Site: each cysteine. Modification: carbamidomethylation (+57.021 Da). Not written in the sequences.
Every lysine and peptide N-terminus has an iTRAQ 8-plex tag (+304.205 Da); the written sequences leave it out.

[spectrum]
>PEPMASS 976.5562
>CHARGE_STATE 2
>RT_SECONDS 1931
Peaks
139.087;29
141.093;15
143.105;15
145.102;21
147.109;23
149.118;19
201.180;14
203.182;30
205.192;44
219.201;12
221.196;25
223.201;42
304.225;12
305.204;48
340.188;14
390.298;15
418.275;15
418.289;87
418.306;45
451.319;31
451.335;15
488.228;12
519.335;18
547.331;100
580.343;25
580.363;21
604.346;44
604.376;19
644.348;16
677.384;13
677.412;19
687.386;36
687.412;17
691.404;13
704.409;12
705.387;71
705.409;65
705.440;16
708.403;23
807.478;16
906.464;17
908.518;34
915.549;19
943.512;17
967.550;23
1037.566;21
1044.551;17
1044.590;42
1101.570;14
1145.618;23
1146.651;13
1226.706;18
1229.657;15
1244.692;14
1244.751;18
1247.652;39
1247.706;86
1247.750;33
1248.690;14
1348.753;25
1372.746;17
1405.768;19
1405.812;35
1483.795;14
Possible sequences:
  IEGTPLETVQEK (99%)
Mods: only the fixed ones
Calculated mass: 1951.1087 Da
Precursor mass error: -5.6 ppm
Share of listed intensity explained: 48%
Cleavages seen: 10 of 11
Stretches of unproven order: P5-L6
Ions assigned:
547.331,b2
418.289,b1
1247.706,y8
705.409,b4
604.346,b3
1044.590,b7
687.386,b4-H2O
908.518,y5
451.319,y1
1348.753,y9
708.403,y3
967.550,p-H2O++
1145.618,b8
580.363,y2
1037.566,y6
915.549,b6
1405.768,y10
519.335,a2
1226.706,b9-H2O
1372.746,b10
807.478,y4
390.298,a1
1244.692,b9
1483.795,b11-H2O
691.404,y3-NH3

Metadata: The sample originates from Felis catus. Recorded for this sample: time: 7 days post-infection. Proteins were cut into peptides with trypsin. Data acquired on TripleTOF 5600.